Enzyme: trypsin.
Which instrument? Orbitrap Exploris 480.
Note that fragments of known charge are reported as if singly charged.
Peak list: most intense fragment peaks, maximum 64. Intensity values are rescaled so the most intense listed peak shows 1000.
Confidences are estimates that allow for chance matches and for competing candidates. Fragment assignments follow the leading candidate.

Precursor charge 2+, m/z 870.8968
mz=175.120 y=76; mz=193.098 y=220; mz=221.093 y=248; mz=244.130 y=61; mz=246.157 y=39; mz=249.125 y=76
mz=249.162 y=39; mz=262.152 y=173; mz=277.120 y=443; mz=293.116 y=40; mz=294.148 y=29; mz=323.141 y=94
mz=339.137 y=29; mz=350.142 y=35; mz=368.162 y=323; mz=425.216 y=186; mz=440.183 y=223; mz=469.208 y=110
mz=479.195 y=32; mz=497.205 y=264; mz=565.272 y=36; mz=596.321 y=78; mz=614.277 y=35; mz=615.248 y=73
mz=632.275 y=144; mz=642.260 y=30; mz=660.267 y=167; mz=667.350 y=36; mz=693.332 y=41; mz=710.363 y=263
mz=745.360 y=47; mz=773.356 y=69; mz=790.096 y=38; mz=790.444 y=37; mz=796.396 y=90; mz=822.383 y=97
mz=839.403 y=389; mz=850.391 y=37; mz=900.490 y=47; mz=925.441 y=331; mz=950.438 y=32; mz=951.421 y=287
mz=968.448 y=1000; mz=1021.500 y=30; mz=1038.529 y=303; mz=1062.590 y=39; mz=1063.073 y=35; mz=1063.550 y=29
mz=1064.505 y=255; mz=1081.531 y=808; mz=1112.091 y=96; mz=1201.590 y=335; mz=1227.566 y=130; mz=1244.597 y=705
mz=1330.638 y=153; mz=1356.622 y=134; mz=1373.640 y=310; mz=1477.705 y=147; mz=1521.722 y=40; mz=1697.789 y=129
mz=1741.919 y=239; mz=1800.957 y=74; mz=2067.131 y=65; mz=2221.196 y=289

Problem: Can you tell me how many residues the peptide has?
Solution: Its length is 13 residues.

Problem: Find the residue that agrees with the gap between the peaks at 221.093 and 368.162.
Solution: The spacing of 147.069 matches phenylalanine (F), whose residue mass is 147.068.

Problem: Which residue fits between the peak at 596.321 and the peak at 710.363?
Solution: Between the peaks lies a gap of 114.042, matching asparagine (N), for which the residue mass is 114.043.

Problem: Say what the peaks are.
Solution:
| m/z | ion |
|---|---|
| 175.120 | y1 |
| 193.098 | a2 |
| 221.093 | b2 |
| 249.125 | int. FE-CO |
| 262.152 | y2 |
| 277.120 | int. FE |
| 293.116 | int. EY |
| 368.162 | b3 |
| 425.216 | y3 |
| 440.183 | int. YFE |
| 469.208 | a4 |
| 479.195 | b4-H2O |
| 497.205 | b4 |
| 596.321 | y4 |
| 632.275 | a5 |
| 642.260 | b5-H2O |
| 660.267 | b5 |
| 693.332 | y5-NH3 |
| 710.363 | y5 |
| 745.360 | a6 |
| 773.356 | b6 |
| 822.383 | y6-NH3 |
| 839.403 | y6 |
| 950.438 | y7-H2O |
| 951.421 | y7-NH3 |
| 968.448 | y7 |
| 1064.505 | y8-NH3 |
| 1081.531 | y8 |
| 1227.566 | y9-NH3 |
| 1244.597 | y9 |
| 1356.622 | y10-NH3 |
| 1373.640 | y10 |

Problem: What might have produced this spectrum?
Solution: GYFEYIEENK[Carbamyl]YSR
How sure: highly likely

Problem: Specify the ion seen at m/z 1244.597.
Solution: The identity of the m/z 1244.597 peak is y9: the last 9 residues (YIEENKYSR), charge 1+.